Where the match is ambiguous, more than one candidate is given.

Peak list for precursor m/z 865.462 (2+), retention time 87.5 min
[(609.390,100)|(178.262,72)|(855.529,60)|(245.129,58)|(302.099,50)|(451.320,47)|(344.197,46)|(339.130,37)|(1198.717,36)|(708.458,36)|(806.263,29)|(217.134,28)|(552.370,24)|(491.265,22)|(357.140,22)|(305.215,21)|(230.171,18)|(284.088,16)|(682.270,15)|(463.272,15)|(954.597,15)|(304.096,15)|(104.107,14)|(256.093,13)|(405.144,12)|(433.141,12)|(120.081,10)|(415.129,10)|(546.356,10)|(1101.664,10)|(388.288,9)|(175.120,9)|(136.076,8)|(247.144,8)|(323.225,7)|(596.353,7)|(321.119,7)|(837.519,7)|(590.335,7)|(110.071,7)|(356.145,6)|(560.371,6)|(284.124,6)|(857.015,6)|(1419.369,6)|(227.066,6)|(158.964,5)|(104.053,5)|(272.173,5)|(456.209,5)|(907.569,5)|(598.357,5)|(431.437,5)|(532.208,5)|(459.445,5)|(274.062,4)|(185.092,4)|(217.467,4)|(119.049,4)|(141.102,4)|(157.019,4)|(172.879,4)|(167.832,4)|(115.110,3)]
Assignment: EDGMVPFVFVGTK[TMTpro] 99%
PTMs: a TMTpro tag on K13
Elemental formula: C74[13C]7H125N15[15N]2O22S
Calculated monoisotopic mass: 1728.9081 Da
Bond coverage: 10 of 12
Source protein: RNA-binding protein FXR1 (Fxr1, Q61584)
Identified fragments:
104.05 imm(M)
120.08 imm(F)
217.13 internal-PF-CO
227.07 b2-H2O
245.13 internal-PF
247.14 internal-FV
284.09 b3-H2O
302.10 b3
304.10 internal-DGM
305.22 tag ion
344.20 internal-VPF
405.14 a4
415.13 b4-H2O
433.14 b4
451.32 y1
491.27 internal-PFVF
532.21 b5
552.37 y2
590.34 internal-PFVFV
609.39 y3
708.46 y4
837.52 y5-H2O
855.53 y5
954.60 y6
1101.66 y7
1198.72 y8

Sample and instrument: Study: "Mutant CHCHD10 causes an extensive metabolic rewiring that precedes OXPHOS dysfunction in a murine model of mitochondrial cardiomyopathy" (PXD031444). The biological source of the sample is Mus musculus. Sample details: material: heart. Digestion was done with trypsin. Tandem mass spectra were obtained on Orbitrap Fusion Lumos by means of HCD fragmentation.